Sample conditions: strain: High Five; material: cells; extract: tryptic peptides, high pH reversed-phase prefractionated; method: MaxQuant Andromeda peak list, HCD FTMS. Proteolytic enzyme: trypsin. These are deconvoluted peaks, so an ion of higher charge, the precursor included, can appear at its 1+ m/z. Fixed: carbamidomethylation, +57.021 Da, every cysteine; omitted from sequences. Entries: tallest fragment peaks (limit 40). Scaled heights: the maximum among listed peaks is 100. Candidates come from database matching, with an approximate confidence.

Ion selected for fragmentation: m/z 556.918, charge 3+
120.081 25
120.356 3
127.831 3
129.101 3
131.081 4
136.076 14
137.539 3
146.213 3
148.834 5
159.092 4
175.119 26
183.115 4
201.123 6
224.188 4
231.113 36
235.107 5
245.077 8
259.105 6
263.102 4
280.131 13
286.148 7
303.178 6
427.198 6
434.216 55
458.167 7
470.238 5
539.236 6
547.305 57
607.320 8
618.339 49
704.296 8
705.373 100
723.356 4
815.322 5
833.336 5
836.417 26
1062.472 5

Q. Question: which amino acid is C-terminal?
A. That is arginine (R).

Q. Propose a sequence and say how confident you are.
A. LDGMTADEMSALMQR - 99%

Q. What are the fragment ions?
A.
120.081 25 unassigned
120.356 3 unassigned
127.831 3 unassigned
129.101 3 unassigned
131.081 4 unassigned
136.076 14 unassigned
137.539 3 unassigned
146.213 3 unassigned
148.834 5 unassigned
159.092 4 unassigned
175.119 26 y1
183.115 4 unassigned
201.123 6 a2
224.188 4 unassigned
231.113 36 unassigned
235.107 5 unassigned
245.077 8 int. DE
259.105 6 unassigned
263.102 4 unassigned
280.131 13 unassigned
286.148 7 y2-NH3
303.178 6 y2
427.198 6 unassigned
434.216 55 y3
458.167 7 unassigned
470.238 5 unassigned
539.236 6 unassigned
547.305 57 y4
607.320 8 unassigned
618.339 49 y5
704.296 8 b7
705.373 100 y6
723.356 4 unassigned
815.322 5 b8-H2O
833.336 5 b8
836.417 26 y7
1062.472 5 y9-H2O

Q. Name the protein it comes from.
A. Glycine--tRNA ligase (LOC113494610, A0A7E5VKI3, Trichoplusia ni), residues 244 to 258.

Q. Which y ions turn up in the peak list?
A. y1, y2, y3, y4, y5, y6 and y7.